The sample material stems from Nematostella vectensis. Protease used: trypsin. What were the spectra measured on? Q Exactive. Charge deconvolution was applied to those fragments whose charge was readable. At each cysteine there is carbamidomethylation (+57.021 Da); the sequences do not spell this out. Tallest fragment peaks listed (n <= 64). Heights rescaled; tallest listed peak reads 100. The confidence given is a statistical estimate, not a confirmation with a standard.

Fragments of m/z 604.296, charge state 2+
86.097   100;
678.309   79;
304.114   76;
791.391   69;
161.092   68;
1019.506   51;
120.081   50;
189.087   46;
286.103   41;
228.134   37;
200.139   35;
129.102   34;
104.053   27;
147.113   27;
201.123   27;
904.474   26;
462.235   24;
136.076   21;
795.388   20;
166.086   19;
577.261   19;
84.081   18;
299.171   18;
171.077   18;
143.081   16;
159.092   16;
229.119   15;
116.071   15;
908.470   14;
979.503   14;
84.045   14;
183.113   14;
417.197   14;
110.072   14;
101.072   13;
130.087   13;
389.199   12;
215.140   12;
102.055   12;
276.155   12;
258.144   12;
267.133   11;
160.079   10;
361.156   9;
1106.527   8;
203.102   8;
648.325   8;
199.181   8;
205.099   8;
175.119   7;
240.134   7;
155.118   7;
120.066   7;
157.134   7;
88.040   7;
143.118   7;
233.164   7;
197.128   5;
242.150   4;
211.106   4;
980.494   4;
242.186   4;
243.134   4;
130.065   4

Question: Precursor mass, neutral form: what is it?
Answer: Taking the proton mass 1.00728 off the m/z and then multiplying by 2 gives 1206.577 Da.

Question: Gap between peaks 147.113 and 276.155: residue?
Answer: The distance between the peaks is 129.042, which fits the residue mass of glutamate (E), 129.043.

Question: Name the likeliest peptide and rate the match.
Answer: TSDLLTDWEK - 99%

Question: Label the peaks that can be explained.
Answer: E-H2O immonium (84.05); K-NH3 immonium (84.08); L/I immonium (86.10); D immonium (88.04); E immonium (102.06); y1-H2O (129.10); y1-NH3 (130.09); y1 (147.11); W immonium (159.09); a2 (161.09); b2-H2O (171.08); b2 (189.09); internal LT-H2O (197.13); internal DL-CO (201.12); internal LT (215.14); internal DL (229.12); y2-H2O (258.14); y2 (276.16); b3-H2O (286.10); b3 (304.11); b4 (417.20); y3 (462.24); y4 (577.26); y5 (678.31); y6 (791.39); y7 (904.47); y8 (1019.51); y9 (1106.53)

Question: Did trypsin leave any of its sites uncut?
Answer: There are none.

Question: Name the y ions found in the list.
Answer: y1, y2, y3, y4, y5, y6, y7, y8 and y9.